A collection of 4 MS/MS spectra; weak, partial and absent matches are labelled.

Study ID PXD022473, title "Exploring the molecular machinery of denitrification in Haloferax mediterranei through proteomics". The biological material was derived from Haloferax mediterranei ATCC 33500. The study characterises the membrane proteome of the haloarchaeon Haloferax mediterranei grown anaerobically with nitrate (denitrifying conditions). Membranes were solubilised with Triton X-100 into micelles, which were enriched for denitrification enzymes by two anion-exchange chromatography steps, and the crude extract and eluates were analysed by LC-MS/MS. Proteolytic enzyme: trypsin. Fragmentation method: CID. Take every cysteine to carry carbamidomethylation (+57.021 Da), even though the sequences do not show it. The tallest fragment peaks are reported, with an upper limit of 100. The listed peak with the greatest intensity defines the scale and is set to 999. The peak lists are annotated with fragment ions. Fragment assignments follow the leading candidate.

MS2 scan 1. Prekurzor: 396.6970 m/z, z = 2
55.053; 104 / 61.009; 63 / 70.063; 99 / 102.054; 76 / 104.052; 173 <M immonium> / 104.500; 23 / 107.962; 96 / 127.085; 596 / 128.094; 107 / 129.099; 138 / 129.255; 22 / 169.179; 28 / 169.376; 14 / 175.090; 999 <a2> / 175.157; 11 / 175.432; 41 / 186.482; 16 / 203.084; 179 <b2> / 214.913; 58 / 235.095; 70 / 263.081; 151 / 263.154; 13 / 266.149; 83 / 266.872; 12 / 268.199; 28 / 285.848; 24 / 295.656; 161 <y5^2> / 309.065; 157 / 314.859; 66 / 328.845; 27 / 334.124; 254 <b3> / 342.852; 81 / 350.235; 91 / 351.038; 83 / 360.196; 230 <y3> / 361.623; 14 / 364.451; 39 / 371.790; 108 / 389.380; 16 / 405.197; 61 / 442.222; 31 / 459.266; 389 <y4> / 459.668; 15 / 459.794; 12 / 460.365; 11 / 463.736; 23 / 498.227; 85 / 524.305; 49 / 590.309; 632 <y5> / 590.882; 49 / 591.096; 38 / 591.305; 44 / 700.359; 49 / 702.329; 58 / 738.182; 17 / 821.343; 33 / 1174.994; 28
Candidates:
* AMMVQGR (60%)
* another sequence or form (40%)

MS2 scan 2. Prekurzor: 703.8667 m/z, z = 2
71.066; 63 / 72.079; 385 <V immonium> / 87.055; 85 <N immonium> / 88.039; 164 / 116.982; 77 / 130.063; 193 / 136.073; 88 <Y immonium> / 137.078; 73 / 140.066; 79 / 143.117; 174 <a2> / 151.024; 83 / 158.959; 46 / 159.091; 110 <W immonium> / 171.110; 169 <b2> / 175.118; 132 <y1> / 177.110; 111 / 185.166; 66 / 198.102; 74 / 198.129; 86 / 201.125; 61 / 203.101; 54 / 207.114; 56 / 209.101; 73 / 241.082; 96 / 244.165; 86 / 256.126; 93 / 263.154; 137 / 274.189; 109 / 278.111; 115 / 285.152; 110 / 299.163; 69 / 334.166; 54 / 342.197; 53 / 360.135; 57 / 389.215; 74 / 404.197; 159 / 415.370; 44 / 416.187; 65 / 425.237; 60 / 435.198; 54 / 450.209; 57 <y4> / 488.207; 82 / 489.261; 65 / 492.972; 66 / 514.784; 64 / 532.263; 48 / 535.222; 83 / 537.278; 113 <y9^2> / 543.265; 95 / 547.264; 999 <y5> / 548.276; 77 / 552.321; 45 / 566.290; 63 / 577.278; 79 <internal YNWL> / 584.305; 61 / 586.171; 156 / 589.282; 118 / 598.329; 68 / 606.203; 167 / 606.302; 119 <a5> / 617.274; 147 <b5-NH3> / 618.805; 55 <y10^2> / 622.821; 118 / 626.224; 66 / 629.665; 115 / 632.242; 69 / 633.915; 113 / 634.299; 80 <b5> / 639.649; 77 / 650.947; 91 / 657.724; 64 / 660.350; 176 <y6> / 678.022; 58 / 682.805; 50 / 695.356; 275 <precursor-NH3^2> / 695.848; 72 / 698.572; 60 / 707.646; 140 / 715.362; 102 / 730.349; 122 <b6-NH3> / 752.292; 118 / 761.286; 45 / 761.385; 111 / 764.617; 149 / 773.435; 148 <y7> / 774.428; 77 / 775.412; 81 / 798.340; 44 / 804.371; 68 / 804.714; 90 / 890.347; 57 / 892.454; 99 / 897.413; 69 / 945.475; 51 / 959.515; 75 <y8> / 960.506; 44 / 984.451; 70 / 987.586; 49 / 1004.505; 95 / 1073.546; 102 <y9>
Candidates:
* VAYNWLLPMGSR (99%)
Monoisotopic mass: 1405.7176 Da

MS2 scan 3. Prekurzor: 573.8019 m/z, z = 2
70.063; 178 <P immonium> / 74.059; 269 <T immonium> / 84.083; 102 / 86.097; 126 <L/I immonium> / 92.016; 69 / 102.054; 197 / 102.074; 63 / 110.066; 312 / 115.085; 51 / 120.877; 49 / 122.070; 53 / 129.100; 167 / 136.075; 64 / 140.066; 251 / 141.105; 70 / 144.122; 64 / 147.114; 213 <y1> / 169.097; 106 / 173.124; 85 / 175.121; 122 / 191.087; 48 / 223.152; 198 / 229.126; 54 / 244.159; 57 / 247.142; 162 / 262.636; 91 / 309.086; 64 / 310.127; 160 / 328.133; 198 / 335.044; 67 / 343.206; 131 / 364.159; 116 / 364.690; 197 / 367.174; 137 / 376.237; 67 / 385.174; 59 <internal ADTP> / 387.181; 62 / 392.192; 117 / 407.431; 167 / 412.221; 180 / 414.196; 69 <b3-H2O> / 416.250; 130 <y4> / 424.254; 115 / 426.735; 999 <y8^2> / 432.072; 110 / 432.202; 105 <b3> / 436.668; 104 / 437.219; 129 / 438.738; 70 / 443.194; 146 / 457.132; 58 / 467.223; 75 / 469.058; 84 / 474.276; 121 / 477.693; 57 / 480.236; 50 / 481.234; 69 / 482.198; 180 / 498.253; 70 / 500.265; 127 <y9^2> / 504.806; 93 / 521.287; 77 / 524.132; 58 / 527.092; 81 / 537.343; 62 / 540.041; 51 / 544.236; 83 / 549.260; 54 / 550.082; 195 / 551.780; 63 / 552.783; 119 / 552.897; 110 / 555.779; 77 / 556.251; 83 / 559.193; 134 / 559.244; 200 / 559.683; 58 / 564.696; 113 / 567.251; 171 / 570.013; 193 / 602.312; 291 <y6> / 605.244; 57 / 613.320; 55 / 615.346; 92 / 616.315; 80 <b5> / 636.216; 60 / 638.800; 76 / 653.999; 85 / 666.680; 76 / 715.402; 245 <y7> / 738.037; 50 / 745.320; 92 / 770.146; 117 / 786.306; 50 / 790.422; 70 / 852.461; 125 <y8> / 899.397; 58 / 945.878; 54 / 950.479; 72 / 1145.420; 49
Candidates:
* FFHLADTPAK (99%)
Monoisotopic mass: 1145.5869 Da

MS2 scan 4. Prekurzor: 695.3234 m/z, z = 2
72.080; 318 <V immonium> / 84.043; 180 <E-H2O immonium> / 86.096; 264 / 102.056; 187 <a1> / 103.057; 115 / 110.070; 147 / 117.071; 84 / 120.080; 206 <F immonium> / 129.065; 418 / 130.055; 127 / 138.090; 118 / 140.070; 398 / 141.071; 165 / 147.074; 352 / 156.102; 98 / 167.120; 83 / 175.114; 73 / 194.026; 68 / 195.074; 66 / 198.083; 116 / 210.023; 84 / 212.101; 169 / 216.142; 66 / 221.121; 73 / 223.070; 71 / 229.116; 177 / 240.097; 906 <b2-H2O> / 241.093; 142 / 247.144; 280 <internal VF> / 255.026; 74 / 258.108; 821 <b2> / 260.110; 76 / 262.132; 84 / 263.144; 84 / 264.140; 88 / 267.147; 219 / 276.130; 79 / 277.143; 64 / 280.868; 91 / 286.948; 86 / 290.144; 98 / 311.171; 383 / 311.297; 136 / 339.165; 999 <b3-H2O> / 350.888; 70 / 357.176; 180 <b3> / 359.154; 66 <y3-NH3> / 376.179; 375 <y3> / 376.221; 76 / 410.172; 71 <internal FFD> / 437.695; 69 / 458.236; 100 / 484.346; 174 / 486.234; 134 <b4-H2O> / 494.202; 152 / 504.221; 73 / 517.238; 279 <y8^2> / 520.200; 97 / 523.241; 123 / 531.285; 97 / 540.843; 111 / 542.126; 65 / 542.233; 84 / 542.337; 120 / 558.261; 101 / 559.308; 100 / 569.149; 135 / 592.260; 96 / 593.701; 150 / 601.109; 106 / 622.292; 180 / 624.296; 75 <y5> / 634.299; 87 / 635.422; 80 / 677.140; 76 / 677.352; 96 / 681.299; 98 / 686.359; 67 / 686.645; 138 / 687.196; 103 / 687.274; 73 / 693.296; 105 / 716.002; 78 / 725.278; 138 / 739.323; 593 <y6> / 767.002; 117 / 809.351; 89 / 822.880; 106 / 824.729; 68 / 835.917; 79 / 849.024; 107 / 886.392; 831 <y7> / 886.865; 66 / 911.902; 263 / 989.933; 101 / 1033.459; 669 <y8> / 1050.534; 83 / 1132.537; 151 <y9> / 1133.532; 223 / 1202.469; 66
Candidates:
* EQVFFDTFNDK (99%)
Monoisotopic mass: 1388.6248 Da